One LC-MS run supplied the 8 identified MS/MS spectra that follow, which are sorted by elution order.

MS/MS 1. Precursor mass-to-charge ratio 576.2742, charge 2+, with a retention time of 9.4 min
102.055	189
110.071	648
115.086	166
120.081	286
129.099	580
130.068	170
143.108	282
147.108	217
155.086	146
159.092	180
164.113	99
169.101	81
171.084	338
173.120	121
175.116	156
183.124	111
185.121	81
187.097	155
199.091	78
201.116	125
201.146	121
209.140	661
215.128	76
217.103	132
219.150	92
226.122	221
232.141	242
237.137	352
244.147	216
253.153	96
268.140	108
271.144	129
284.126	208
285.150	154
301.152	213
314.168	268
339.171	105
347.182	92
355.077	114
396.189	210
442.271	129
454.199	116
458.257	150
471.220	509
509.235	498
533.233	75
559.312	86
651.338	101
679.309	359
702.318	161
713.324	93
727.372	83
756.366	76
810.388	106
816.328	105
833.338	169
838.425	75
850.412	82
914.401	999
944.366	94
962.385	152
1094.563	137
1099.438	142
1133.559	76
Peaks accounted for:
  175.12 y1 +R
  458.26 y3 +WP
  702.32 y5 +ED
  914.40 y7 +PD
  237.14 b2 +HV
  209.14 a2
  102.06 imm(E)
  110.07 imm(H)
  159.09 imm(W)
Match: HVPDEDWPR selected as M+1 - 85%
Modified residues: none
Calculated monoisotopic mass: 1149.5203 Da
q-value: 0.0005
Order not fixed by the main ion series: H1-V2, P3-D4, E5-D6, W7-P8

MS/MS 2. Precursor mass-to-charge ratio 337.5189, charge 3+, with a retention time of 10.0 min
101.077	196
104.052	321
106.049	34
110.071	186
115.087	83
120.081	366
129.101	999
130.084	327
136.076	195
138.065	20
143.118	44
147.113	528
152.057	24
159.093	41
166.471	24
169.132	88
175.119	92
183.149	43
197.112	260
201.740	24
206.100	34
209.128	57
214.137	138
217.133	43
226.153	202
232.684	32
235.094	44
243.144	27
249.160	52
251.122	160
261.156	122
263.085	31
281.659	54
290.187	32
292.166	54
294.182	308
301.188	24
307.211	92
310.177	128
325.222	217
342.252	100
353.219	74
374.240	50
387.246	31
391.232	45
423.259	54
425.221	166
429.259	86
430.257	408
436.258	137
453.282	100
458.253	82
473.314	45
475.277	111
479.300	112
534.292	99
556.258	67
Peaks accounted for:
  147.11 y1 +K
  294.18 y2 +F
  425.22 y3 +M
  556.26 y4 +M
  226.15 b2 +KP
  325.22 b3 +V
  453.28 b4 +Q
  129.10 y1-H2O
  130.08 y1-NH3
  209.13 b2-NH3
  307.21 b3-H2O
  436.26 b4-NH3
  104.05 imm(M)
  120.08 imm(F)
Match: KPVQMMFK selected as M+2 - 99%
Modified residues: none
Calculated monoisotopic mass: 1007.5296 Da
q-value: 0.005
Order not fixed by the main ion series: K1-P2

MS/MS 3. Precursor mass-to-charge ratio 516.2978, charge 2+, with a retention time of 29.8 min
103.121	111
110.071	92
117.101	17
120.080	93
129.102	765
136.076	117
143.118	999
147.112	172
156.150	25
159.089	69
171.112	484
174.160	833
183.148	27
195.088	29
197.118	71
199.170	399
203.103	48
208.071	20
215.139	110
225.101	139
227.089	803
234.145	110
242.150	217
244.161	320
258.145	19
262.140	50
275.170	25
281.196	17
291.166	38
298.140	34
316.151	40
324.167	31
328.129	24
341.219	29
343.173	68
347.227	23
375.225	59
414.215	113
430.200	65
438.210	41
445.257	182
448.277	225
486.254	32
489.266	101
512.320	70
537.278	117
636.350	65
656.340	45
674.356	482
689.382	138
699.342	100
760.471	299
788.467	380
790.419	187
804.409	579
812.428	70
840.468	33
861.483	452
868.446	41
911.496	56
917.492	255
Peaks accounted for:
  147.11 y1 +K
  262.14 y2 +D
  375.23 y3 +L
  489.27 y4 +N
  689.38 y6 +SI
  804.41 y7 +D
  917.49 y8 +L
  129.10 y1-H2O
Match: ILDSINLDK selected as M+1 - 90%
Modified residues: none
Calculated monoisotopic mass: 1029.5706 Da
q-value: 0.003
Order not fixed by the main ion series: S4-I5

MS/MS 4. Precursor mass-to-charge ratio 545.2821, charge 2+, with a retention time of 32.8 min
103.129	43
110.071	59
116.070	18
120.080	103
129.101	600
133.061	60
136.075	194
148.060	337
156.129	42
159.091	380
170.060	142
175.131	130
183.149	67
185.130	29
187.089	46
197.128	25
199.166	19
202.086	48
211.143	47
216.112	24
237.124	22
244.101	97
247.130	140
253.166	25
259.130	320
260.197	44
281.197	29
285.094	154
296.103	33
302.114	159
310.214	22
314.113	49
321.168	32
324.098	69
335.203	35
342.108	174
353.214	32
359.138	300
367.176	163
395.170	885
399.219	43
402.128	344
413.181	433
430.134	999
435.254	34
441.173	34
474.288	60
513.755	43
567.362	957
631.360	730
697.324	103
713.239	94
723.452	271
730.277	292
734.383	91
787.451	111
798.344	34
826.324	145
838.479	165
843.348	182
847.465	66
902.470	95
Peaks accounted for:
  631.36 y5
  787.45 y7 +GV
  902.47 y8 +D
  302.11 b2 +WD
  359.14 b3 +G
  567.36 y5-CH4SO
  723.45 y7-CH4SO
  838.48 y8-CH4SO
  159.09 imm(W)
Match: WDGVPIVM[Oxidation]R selected as M+1 - 90%; else WDGVP[Oxidation]IVMR selected as M+1 - 10%
Modified residues: oxidation on M8
Calculated monoisotopic mass: 1087.5485 Da
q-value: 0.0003
Order not fixed by the main ion series: P5-R9

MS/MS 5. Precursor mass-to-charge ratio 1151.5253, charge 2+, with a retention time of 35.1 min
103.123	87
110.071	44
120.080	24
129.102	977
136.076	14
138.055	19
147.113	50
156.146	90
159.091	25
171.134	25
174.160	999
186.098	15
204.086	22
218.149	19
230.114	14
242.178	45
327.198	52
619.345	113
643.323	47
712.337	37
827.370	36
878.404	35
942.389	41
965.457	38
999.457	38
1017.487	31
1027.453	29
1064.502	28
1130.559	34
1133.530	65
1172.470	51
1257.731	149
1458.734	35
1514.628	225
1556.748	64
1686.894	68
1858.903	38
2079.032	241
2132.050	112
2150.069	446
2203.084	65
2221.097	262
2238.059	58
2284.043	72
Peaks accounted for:
  147.11 y1 +K
  218.15 y2 +A
  712.34 y6
  827.37 y7 +D
  942.39 y8 +D
  1172.47 y10 +TE
  643.32 b5
  1017.49 b8 +STW
  1130.56 b9 +I
  129.10 y1-H2O
  999.46 b8-H2O
  110.07 imm(H)
  120.08 imm(F)
  136.08 imm(Y)
  159.09 imm(W)
Match: LTQHYSTWITEDDFAEM[Oxidation]AK - 90%
Modified residues: oxidation on M17
Calculated monoisotopic mass: 2301.0260 Da
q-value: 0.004
Order not fixed by the main ion series: L1-Y5, S6-W8, T10-E11, F14-M17

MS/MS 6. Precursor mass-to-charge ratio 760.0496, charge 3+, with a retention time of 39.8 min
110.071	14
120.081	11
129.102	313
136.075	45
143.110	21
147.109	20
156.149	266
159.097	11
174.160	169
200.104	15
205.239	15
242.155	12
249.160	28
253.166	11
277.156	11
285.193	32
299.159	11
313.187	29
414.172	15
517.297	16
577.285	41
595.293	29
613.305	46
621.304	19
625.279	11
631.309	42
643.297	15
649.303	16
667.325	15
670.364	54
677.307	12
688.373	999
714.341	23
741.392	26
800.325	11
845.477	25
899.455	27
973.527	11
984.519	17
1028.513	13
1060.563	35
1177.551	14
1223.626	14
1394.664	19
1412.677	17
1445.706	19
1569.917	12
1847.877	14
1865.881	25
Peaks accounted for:
  517.30 y5
  845.48 y8 +SQI
  973.53 y9 +Q
  1060.56 y10 +S
  1223.63 y11 +Y
  1865.88 y17
  200.10 b3 +AAG
  313.19 b4 +I
  129.10 y1-H2O
  1847.88 y17-H2O
  285.19 a4
  136.08 imm(Y)
Match: AAGIVPSNDQTYSQSQIADALK selected as M+1 - 90%
Modified residues: none
Calculated monoisotopic mass: 2276.1285 Da
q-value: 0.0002
Order not fixed by the main ion series: A1-G3, P6-T11, S15-I17, A18-K22

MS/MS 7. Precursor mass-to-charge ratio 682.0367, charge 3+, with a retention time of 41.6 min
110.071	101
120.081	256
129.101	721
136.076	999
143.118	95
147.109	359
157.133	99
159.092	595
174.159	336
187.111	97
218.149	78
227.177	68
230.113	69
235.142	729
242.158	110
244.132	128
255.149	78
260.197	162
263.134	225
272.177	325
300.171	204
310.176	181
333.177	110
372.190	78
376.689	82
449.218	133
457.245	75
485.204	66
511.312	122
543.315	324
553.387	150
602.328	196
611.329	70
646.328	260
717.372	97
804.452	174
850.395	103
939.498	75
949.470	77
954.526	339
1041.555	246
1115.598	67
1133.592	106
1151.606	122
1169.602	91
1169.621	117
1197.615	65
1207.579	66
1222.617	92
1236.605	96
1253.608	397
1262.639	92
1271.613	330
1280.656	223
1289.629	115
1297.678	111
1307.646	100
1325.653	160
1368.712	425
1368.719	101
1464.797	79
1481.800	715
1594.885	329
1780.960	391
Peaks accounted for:
  260.20 y2 +IK
  543.32 y5 +PGE
  954.53 y9
  1041.56 y10 +S
  1169.62 y11 +Q
  1297.68 y12 +Q
  1368.71 y13 +A
  1481.80 y14 +L
  1594.89 y15 +I
  1780.96 y16 +W
  449.22 b3 +YVW
  129.10 y1-H2O
  1151.61 y11-H2O
  1280.66 y12-NH3
  1169.60 b10-NH3
  235.14 a2
  227.18 IL internal
  244.13 DK internal
  272.18 WI-CO internal
  300.17 WI internal
  136.08 imm(Y)
  159.09 imm(W)
Match: YVWILAQQSPDKAPGEIK selected as M+1 - 99%
Modified residues: none
Calculated monoisotopic mass: 2042.0837 Da
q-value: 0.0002
Order not fixed by the main ion series: Y1-V2, P10-A13, P14-E16, I17-K18

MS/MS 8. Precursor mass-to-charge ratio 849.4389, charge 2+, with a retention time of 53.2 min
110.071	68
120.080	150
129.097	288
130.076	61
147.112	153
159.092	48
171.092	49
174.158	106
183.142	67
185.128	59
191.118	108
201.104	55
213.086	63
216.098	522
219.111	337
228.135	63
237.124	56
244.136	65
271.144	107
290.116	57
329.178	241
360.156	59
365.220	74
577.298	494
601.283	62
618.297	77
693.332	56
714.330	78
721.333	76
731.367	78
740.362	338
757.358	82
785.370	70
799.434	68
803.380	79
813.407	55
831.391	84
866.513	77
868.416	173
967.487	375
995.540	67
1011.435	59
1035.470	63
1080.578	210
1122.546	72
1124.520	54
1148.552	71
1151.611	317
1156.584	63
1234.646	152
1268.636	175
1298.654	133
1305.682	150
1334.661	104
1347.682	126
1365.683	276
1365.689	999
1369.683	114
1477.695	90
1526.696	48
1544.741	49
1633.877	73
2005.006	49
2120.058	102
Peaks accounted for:
  147.11 y1 +K
  365.22 y3 +FA
  577.30 y5 +PD
  740.36 y6 +Y
  868.42 y7 +Q
  967.49 y8 +V
  1080.58 y9 +L
  1151.61 y10 +A
  1298.65 y11 +M[Oxidation]
  1369.68 y12 +A
  216.10 b2 +TN
  329.18 b3 +L
  618.30 b6 +AM[Oxidation]A
  731.37 b7 +L
  1234.65 y11-CH4SO
  1305.68 y12-CH4SO
  813.41 b8-NH3
  290.12 AM[Oxidation]A internal
  360.16 PDF internal
  120.08 imm(F)
Match: TNLAM[Oxidation]ALVQYPDFAK - 90%
Modified residues: oxidation on M5
Calculated monoisotopic mass: 1696.8494 Da
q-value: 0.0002
Cleavage: one end was not made by the enzyme
Order not fixed by the main ion series: T1-N2, P11-D12, F13-A14

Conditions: enzyme=trypsin.